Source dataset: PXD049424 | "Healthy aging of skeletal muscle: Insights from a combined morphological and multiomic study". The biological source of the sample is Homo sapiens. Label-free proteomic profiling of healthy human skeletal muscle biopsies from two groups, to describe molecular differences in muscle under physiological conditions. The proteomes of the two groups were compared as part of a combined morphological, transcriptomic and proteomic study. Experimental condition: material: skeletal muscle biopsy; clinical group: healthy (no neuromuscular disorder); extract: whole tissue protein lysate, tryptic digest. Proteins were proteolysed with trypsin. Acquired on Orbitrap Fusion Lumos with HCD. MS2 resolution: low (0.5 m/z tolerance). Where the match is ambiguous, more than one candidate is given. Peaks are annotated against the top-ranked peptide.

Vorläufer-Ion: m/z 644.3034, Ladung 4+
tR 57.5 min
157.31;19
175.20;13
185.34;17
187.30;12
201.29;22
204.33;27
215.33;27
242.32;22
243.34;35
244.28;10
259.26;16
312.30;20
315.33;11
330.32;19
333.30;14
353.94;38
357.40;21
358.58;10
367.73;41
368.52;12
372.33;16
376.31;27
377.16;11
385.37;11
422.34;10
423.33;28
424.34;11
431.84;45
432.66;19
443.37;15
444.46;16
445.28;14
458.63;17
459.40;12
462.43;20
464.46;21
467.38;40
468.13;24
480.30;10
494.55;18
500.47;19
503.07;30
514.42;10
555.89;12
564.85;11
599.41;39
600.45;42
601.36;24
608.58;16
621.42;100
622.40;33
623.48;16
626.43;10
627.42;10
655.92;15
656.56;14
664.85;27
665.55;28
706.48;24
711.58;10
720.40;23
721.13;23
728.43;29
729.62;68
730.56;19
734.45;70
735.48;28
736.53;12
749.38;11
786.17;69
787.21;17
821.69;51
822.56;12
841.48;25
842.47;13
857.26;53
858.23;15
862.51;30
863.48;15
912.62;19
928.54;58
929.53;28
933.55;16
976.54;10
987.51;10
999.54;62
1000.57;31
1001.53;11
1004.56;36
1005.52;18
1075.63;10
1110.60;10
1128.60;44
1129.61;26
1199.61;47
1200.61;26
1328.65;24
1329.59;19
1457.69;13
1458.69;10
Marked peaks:
- y2 +GK, 204.33
- y3 +E, 333.30
- y4 +E, 462.43
- y5 +H, 599.41
- y6 +E, 728.43
- y7 +L, 841.48
- y8 +S, 928.54
- y9 +A, 999.54
- y9^2+, 500.47
- y10 +E, 1128.60
- y10^2+, 564.85
- y11 +A, 1199.61
- y11^2+, 600.45
- y12 +E, 1328.65
- y12^2+, 664.85
- y13 +E, 1457.69
- y13^2+, 729.62
- y14^2+ +L, 786.17
- y15^2+ +A, 821.69
- b2 +AE, 201.29
- b8, 933.55
- b8^2+, 467.38
- b9 +A, 1004.56
- b9^2+, 503.07
- y10-H2O, 1110.60
- b9-NH3, 987.51
- a9 or y18-H2O^2+, 976.54
- y7 isotope, 842.47
- y8 isotope, 929.53
- y9 isotope, 1000.57
- b9 isotope, 1005.52
- y10 isotope, 1129.61
- y11 isotope, 1200.61
- y12 isotope, 1329.59
- y13 isotope, 1458.69
Proposed peptide: AEKM[Oxidation]ELQSALEEAEASLEHEEGK - 99%
Modified residues: oxidation on M4
Chemical formula: C106H172N28O44S
Calculated mass: 2573.1803 Da
Precursor error: +1.6 ppm
Bond coverage: 15 of 22
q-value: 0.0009
From protein: Myosin-7 (MYH7, P12883)
Position in protein: 1535-1557
Order not shown by the fragments: A1-E2, K3-S8, G22-K23